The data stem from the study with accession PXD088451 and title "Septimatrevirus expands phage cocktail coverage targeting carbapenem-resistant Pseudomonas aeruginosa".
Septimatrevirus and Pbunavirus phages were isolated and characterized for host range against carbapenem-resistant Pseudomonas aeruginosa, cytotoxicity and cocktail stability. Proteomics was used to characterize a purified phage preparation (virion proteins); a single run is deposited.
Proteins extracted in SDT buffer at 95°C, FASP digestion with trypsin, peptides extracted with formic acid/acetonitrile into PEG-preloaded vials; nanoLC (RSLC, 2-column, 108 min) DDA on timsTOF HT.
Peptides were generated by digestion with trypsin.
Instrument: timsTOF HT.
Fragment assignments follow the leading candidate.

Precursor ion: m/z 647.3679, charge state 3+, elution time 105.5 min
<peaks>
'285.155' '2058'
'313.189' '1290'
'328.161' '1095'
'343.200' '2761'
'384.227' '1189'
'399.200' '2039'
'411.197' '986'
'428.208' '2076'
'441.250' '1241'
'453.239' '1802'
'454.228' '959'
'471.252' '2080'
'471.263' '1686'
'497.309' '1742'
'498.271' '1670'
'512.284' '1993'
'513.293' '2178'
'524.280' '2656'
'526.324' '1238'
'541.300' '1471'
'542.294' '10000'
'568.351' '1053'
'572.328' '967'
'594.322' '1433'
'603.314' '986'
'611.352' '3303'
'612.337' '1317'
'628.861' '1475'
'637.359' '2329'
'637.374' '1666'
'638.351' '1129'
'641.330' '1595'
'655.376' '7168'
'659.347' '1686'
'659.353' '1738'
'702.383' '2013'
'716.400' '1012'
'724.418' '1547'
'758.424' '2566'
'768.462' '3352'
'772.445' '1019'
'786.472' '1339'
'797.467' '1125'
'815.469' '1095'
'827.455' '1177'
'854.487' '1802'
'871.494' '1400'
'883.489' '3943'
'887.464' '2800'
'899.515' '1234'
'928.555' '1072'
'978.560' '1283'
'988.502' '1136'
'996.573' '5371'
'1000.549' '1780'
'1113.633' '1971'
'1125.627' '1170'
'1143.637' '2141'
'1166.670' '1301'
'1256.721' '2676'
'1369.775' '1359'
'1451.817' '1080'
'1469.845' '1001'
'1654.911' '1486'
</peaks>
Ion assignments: 797.47 [y8+] | 343.20 [b4+] | 471.25 [b5+] | 542.29 [b6+] | 655.38 [b7+] | 768.46 [b8+] | 883.49 [b9+] | 996.57 [b10+] | 1143.64 [b11+] | 1256.72 [b12+] | 1469.85 [b14+] | 1654.91 [b16+] | 453.24 [b5-H2O+] | 454.23 [b5-NH3+] | 524.28 [b6-H2O+] | 637.37 [b7-H2O+] | 638.35 [b7-NH3+] | 978.56 [b10-H2O+] | 1125.63 [b11-H2O+] | 1451.82 [b14-H2O+] | 285.16 [int. VNA] | 313.19 [int. IAQ] | 328.16 [int. NVN] | 384.23 [int. AIAQ] | 399.20 [int. NVNA]
Top candidate: SAIAQALLDLFLNVNAVPA (99%)
PTMs: none
Formula: C89H146N22O26
Monoisotopic mass: 1939.0779 Da
Precursor mass error: +2.1 ppm
Bonds covered: 11 of 18
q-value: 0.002
Protein: Uncharacterized protein (A0A6M4B9K2)
Residues: 357-375
Order taken from the database: S1-A4, N13-V14, N15-A16, V17-A19